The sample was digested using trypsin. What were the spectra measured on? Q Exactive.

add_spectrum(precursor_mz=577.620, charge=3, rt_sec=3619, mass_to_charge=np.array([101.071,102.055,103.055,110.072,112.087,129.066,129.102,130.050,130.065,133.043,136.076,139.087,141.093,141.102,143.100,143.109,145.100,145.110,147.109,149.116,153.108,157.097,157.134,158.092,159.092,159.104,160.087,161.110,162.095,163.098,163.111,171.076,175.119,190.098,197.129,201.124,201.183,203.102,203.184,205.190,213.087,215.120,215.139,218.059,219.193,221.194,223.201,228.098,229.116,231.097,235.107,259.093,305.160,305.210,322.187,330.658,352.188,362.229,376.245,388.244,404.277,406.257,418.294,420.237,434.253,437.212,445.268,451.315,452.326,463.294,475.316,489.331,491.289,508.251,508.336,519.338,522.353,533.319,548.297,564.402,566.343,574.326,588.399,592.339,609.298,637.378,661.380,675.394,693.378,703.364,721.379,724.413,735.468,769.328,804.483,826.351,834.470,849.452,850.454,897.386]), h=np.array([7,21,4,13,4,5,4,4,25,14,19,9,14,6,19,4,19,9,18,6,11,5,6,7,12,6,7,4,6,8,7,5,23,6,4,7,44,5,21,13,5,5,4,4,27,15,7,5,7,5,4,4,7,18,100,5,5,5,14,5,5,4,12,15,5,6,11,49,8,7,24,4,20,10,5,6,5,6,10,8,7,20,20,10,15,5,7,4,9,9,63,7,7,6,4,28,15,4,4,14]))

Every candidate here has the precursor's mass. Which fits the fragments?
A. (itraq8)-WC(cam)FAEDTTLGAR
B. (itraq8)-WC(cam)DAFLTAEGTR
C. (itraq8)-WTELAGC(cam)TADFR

The answer is C.

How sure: 99%
Interpreted peaks:
immonium E 102.055
immonium R-NH3 112.087
immonium C(cam) 133.043
y1-NH3 158.092
immonium W 159.092
y1 175.119
y2-NH3 305.160
tag ion 305.210
y2 322.187
y3 437.212
a1 463.294
b1 491.289
y4 508.251
b2-H2O 574.326
b2 592.339
y5 609.298
b3-H2O 703.364
b3 721.379
y6 769.328
y7 826.351
b4 834.470
y8 897.386